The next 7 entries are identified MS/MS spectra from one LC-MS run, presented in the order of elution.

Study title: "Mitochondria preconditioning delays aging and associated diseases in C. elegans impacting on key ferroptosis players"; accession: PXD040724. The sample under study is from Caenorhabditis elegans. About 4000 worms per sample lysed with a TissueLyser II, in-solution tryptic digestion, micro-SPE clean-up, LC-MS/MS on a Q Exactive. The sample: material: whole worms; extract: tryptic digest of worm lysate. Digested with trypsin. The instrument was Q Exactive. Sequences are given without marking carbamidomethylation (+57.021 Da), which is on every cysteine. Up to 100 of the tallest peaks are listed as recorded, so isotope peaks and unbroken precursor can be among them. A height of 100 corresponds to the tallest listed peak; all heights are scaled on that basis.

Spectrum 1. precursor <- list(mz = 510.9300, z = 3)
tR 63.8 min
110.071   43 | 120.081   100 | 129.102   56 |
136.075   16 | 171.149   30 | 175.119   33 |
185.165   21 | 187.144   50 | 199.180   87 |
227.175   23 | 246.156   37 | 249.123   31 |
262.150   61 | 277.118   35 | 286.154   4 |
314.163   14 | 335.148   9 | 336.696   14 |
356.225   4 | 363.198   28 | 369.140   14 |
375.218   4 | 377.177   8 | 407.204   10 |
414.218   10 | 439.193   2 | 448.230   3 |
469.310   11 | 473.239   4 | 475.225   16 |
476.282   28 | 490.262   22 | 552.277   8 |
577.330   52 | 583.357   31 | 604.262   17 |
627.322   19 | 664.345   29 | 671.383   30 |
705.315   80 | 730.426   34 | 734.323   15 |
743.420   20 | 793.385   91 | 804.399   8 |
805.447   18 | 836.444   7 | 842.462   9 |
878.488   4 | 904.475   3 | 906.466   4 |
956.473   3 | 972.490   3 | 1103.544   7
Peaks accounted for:
imm(H)	110.071
imm(F)	120.081
y_1	175.119
y_2	262.150
y_5++	314.163
y_3	377.177
y_7++	414.218
y_4-NH3	473.239
y_4	490.262
y_9++	552.277
y_5	627.322
b_8	904.475
y_8	956.473
y_9	1103.544
Shortlist:
  LGEKFESLHLDSR [0.90]
Mass error: -10.2 ppm
Bond coverage: 8 of 12
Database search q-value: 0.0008

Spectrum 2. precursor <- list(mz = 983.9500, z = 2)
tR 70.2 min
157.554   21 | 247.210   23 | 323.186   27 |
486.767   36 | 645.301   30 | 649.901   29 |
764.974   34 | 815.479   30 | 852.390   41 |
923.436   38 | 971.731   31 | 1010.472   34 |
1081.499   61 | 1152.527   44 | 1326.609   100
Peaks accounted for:
y_8	852.390
y_9	923.436
y_10	1010.472
y_11	1081.499
y_12	1152.527
y_14	1326.609
Shortlist:
  FSSTFASSAASASTDAETTK [0.90]
Mass error: +2.6 ppm
Bond coverage: 6 of 19
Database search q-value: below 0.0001

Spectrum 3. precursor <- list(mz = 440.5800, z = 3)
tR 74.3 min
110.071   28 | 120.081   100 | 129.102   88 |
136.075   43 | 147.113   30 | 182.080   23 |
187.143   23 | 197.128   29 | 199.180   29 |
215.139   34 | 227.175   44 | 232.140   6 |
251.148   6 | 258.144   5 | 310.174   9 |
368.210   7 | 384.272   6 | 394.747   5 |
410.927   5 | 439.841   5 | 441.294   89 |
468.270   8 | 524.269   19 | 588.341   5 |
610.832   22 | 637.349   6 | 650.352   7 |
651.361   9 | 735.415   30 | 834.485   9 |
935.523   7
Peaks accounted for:
imm(F)	120.081
a_2	129.102
int. IT-CO	187.143
int. IT-H2O	197.128
int. IT	215.139
y_2	232.140
y_6++	368.210
y_8++	468.270
y_5	588.341
y_11++	610.832
y_6	735.415
y_7	834.485
y_8	935.523
Shortlist:
  VGDITVFKVEGR [0.99]
Mass error: -4.8 ppm
Bond coverage: 6 of 11
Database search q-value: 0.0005

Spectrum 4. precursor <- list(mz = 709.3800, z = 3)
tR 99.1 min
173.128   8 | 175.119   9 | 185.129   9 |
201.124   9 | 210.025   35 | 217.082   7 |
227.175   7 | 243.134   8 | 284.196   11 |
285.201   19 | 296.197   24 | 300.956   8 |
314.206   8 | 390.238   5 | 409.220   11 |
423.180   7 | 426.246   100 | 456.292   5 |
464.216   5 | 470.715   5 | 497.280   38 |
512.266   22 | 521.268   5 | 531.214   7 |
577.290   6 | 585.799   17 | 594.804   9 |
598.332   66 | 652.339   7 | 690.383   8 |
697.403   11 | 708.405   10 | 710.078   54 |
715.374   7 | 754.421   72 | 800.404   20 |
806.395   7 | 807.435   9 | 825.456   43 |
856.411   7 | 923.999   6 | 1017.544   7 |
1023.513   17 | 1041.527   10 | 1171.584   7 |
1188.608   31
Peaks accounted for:
int. VT-CO	173.128
y_1	175.119
int. IA	185.129
int. VT	201.124
int. PVV	296.197
y_4-NH3	409.220
y_4	426.246
y_5	497.280
b_11-H2O++	512.266
b_11++	521.268
b_6	531.214
b_12-H2O++	585.799
b_12++	594.804
y_6	598.332
y_7	697.403
b_15++	715.374
y_8	754.421
y_9	825.456
b_11-H2O	1023.513
b_11	1041.527
b_12-NH3	1171.584
b_12	1188.608
Shortlist:
  NSGSNAKPVVSFIAGVTAPPGR [0.90]
Mass error: -4.6 ppm
Bond coverage: 10 of 21
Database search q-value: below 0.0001

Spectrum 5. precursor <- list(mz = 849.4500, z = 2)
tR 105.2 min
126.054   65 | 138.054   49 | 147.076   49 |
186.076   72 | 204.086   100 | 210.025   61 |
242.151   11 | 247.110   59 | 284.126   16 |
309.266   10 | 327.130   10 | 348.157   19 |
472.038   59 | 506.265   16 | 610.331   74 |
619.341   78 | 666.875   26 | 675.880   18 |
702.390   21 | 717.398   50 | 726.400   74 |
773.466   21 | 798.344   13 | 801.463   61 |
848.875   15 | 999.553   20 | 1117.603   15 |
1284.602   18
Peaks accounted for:
y_2	247.110
y_3	348.157
b_11-H2O++	610.331
b_11++	619.341
b_12-H2O++	666.875
b_12++	675.880
b_6	702.390
b_13-H2O++	717.398
b_13++	726.400
a_7	773.466
b_7	801.463
b_9	999.553
Shortlist:
  LRDFGIVPTHTITPM [0.90]
Mass error: -6.8 ppm
Bond coverage: 6 of 14
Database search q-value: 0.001

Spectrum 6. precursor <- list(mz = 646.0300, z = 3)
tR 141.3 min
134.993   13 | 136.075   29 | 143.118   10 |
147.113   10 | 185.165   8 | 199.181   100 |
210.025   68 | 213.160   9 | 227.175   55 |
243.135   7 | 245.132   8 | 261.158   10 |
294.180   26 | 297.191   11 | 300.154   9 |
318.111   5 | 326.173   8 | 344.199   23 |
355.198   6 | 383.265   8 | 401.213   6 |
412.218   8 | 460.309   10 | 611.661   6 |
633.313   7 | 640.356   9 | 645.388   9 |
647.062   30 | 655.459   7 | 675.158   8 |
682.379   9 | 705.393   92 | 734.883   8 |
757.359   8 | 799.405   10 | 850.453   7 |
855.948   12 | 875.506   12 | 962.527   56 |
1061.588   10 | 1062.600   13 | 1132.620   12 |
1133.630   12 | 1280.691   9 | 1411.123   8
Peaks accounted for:
y_1	147.113
a_2	199.181
b_2	227.175
int. LE	243.135
y_2	294.180
int. PAK	297.191
int. LEG	300.154
int. EGM	318.111
y_6-H2O++	344.199
int. SGIP	355.198
int. PAKD	412.218
y_12++	640.356
y_6	705.393
y_8	875.506
y_9	962.527
b_10	1061.588
b_10 isotope	1062.600
y_11	1132.620
y_11 isotope	1133.630
Shortlist:
  LILEGMFAVSGIPAKDFK [0.90]
Mass error: +7.3 ppm
Bond coverage: 8 of 17
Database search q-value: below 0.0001

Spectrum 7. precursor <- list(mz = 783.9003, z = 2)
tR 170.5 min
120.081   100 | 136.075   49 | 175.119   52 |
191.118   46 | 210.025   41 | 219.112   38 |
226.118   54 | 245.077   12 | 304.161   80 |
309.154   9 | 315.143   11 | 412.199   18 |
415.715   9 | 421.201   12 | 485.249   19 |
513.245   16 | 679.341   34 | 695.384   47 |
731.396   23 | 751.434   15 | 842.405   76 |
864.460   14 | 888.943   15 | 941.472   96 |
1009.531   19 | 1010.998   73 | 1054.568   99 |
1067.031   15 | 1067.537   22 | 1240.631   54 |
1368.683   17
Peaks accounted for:
imm(F)	120.081
imm(Y)	136.075
y_1	175.119
int. PQ	226.118
int. DE	245.077
y_2	304.161
b_3-H2O	309.154
int. QW	315.143
int. PQW	412.199
a_4	485.249
b_4	513.245
y_5	679.341
y_6	842.405
y_7	941.472
y_9	1240.631
y_10	1368.683
Shortlist:
  TPQWLVYLFDER [0.99]
Mass error: -1.1 ppm
Bond coverage: 8 of 11
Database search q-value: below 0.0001